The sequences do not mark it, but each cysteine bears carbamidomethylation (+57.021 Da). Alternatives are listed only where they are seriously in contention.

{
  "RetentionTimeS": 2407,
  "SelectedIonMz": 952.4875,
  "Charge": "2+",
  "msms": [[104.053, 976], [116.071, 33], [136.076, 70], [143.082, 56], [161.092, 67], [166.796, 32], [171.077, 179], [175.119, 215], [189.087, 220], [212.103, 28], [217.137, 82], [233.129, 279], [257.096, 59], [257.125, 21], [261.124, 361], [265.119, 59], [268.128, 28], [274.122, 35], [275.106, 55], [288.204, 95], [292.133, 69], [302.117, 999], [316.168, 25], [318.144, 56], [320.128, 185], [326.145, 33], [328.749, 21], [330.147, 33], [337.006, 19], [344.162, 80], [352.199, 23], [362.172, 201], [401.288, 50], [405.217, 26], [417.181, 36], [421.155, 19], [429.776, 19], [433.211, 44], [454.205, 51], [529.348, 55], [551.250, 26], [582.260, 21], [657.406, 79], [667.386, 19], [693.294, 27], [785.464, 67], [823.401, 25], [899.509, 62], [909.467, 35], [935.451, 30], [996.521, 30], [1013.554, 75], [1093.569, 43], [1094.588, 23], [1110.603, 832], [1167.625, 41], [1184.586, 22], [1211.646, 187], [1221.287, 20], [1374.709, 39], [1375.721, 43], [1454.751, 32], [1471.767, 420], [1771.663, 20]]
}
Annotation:
y1 +R 175.119
y2 +L 288.204
y3 +L 401.288
y4 +Q 529.348
y5 +Q 657.406
y6 +Q 785.464
y7 +N 899.509
y8 +N 1013.554
y9 +P 1110.603
y10 +T 1211.646
y11 +Y 1374.709
y12 +P 1471.767
b2 +ST 189.087
b3 +M 320.128
b4 +L 433.211
y8-NH3 996.521
y9-NH3 1093.569
y12-NH3 1454.751
b2-H2O 171.077
b3-H2O 302.117
a2 161.092
a3 292.133
a4 405.217
int(PN) 212.103
int(PY-CO) 233.129
int(QQ) 257.125
int(PY) 261.124
int(YT) 265.119
int(PNN) 326.145
int(PYT-H2O) 344.162
int(PYT) 362.172
int(PNNQ) 454.205
int(PNNQQ) 582.260
Imm-M 104.053
Imm-Y 136.076
y11 13C 1375.721
Candidates: {"STMLPYTPNNQQQLLR": "99%"}
Formula: C82H134N24O26S
Calculated monoisotopic mass: 1902.9622 Da
Mass error: -0.9 ppm
Explained intensity: 87%
Precursor neutral mass: 1902.960 Da

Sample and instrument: Sample origin: Homo sapiens. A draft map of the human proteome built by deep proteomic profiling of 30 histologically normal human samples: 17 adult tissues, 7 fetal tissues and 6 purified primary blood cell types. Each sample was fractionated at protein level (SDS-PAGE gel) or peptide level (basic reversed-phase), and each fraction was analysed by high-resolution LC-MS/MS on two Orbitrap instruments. Sample details: clinical group: histologically normal; time: adult; material: monocytes; extract: basic reversed-phase peptide fractionation; method: basic reversed-phase fractionation, LTQ Orbitrap Velos; fraction: 23. Fragmentation type: HCD.